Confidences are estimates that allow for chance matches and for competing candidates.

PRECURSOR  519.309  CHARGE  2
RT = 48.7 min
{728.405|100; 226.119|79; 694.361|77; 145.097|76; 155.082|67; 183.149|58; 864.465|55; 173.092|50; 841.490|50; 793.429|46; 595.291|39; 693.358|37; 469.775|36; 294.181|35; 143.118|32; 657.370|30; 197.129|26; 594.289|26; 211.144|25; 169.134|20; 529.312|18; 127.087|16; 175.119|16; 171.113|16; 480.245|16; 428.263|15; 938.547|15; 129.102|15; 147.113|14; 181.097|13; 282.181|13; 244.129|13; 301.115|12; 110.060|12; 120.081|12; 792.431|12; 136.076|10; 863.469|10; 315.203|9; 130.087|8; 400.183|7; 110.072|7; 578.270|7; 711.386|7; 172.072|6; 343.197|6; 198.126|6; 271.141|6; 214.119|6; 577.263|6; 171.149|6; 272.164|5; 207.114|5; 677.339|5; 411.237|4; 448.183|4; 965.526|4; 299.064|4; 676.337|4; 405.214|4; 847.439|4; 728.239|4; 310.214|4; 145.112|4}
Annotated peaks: 728.405 = y7, 841.490 = y8, 469.775 = y9^2+, 657.370 = y6, 197.129 = b2, 169.134 = a2, 529.312 = y5, 175.119 = y1, 428.263 = y4, 938.547 = y9, 282.181 = int PIA, 711.386 = y7-NH3, 411.237 = y4-NH3, 310.214 = b3
Proposed sequence: VPIAQTGPVR
Reliability: 0.99
Modifications: none | Explained intensity: 26% | Bonds covered: 7 of 9 | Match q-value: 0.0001 | Observed mass: 1036.603 Da | Order not shown by the fragments: G7-V9
Apparently also in the isolation window: ATAVVNGEFK/2 at m/z 518.28, with 147.113 = y1, 173.092 = b2, 244.129 = b3, 294.181 = y2, 343.197 = b4, 480.245 = y4, 594.289 = y5, 693.358 = y6, 792.431 = y7, 863.469 = y8

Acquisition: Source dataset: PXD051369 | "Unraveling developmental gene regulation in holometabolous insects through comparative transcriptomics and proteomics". The biological source of the sample is Bombyx mori. Sample conditions: material: whole animal; time: egg, freshly laid (white); stage: egg. Protein digestion was performed with trypsin. Mass spectrometer Orbitrap Exploris 480, fragmentation HCD.